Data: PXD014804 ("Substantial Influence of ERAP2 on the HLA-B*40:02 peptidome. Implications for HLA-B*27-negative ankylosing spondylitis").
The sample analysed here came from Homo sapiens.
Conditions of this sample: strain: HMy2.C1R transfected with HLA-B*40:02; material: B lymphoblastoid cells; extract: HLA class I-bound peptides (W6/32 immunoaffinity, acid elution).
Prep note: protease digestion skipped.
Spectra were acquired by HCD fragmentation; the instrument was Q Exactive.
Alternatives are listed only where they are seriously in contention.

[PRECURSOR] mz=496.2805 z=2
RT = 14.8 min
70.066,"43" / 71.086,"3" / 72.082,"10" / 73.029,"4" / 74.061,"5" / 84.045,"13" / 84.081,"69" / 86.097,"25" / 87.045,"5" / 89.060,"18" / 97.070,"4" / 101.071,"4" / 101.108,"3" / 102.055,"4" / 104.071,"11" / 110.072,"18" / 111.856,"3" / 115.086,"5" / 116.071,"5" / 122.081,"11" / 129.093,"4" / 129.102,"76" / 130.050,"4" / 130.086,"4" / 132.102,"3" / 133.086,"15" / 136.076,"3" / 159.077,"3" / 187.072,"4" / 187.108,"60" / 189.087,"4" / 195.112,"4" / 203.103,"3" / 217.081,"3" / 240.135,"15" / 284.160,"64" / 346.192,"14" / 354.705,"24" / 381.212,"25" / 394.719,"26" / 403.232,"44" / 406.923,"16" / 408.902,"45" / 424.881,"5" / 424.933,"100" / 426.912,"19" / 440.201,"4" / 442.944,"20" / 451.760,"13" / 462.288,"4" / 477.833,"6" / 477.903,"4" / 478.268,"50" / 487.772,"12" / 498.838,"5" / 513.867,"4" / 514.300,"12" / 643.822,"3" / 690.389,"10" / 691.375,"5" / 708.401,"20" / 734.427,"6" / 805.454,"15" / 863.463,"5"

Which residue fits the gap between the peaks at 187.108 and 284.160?
A gap of 97.052 fits proline (P), residue mass 97.053.

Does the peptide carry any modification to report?
No.

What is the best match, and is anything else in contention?
KEKQPPPPA
ID confidence: very strong

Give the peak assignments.
imm(P)	70.066
imm(E-H2O)	84.045
imm(K-NH3)	84.081
imm(Q)	101.071
a1	101.108
imm(E)	102.055
y2	187.108
internal PP	195.112
b2-H2O	240.135
y3	284.160
b6-NH3(2+)	346.192
b6(2+)	354.705
y4	381.212
b7-NH3(2+)	394.719
b7(2+)	403.232
b8(2+)	451.760
y5	478.268
prec-NH3(2+)	487.772
b4	514.300
b6-H2O	690.389
b6-NH3	691.375
b6	708.401
y7	734.427
b7	805.454
y8	863.463